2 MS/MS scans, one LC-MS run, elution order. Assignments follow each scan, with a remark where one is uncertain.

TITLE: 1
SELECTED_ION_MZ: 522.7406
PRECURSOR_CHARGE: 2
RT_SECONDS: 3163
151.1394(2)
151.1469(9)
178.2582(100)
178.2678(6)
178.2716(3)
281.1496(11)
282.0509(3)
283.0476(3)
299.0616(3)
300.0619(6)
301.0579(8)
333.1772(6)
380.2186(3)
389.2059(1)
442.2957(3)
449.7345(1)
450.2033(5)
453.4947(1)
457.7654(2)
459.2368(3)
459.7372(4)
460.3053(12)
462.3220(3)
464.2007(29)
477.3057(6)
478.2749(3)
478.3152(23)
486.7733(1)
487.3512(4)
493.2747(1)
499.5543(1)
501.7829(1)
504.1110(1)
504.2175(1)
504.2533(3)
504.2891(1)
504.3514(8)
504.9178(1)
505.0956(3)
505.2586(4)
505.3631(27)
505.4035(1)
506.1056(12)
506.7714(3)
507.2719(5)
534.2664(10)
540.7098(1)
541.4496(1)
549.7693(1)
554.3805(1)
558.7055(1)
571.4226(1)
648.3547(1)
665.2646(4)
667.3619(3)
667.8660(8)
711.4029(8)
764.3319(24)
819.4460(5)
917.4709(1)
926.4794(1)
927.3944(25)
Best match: none found

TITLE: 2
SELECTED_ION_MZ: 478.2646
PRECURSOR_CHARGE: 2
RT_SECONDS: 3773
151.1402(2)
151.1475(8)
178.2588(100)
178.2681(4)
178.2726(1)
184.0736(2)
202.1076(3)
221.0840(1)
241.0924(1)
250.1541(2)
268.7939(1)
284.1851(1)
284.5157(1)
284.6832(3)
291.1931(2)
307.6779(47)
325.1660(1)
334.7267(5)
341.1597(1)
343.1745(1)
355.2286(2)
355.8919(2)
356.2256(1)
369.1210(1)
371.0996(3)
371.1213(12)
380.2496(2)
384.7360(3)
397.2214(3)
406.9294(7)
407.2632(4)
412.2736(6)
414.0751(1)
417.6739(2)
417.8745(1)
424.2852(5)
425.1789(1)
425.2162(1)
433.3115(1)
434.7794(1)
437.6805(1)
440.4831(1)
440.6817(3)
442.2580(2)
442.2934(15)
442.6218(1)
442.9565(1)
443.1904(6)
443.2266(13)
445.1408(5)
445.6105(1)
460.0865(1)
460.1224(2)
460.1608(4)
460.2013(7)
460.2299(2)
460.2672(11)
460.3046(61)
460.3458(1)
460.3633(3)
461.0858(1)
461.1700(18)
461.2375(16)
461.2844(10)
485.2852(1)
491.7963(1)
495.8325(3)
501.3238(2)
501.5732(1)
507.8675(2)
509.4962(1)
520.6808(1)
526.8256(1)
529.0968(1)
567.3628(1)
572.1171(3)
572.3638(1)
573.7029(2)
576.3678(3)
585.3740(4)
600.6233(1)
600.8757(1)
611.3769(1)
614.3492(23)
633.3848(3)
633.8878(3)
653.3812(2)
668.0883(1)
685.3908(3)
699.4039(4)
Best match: unassigned

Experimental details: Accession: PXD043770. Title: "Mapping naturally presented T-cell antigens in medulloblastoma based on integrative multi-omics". Sampled organism(s): Homo sapiens. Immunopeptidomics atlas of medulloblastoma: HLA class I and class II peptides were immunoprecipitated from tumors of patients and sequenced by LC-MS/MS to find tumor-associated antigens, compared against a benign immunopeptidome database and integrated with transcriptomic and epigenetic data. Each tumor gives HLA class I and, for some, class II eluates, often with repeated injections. Protease: none. Which instrument and fragmentation? Orbitrap Fusion Lumos and CID.